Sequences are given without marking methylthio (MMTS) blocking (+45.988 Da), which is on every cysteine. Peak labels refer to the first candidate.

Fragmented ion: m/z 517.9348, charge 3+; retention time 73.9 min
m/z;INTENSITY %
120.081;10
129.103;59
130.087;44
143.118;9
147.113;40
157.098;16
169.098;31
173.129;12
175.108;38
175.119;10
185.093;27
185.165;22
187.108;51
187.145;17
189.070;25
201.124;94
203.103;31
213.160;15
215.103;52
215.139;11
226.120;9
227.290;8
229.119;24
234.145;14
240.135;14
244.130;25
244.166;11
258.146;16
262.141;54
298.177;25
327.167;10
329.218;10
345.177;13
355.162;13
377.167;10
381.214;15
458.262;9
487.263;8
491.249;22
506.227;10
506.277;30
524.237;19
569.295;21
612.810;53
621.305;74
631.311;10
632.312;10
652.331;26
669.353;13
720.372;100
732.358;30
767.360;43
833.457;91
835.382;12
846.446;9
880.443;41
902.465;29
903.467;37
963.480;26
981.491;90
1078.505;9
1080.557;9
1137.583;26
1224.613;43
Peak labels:
120.08	Imm-F
129.10	y1-H2O
130.09	y1-NH3
147.11	y1
157.10	int GV
173.13	int IS-CO
187.11	a2
187.15	int TL-CO
201.12	int IS
215.10	b2
215.14	int TL
229.12	int DI
240.14	int ISG-H2O
244.13	y2-H2O
258.15	int ISG
262.14	y2
345.18	int SGVT
377.17	y3
458.26	int TLDK
491.25	y8++
506.23	y4-H2O
506.28	b10-NH3++
524.24	y4
569.30	y10++
612.81	y11++
652.33	y5
669.35	y12++
767.36	y6
880.44	y7
963.48	y8-H2O
981.49	y8
1080.56	y9
1137.58	y10
1224.61	y11
Peptide call: VDISGVTLDKFDDK - very high
Calculated mass: 1550.7828 Da; Precursor mass error: -0.1 ppm; Share of listed intensity explained: 58%; Cleavages seen: 12 of 13; Neutral mass: 1550.783 Da; Order not shown by the fragments: V1-D2

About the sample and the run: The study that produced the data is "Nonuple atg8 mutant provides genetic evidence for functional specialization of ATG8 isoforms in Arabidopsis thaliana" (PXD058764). The analysed material came from Arabidopsis thaliana. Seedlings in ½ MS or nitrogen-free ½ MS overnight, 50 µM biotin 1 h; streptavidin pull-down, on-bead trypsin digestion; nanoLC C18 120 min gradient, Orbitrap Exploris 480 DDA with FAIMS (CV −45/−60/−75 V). The digestion used trypsin. Data were collected with HCD fragmentation on Orbitrap Exploris 480.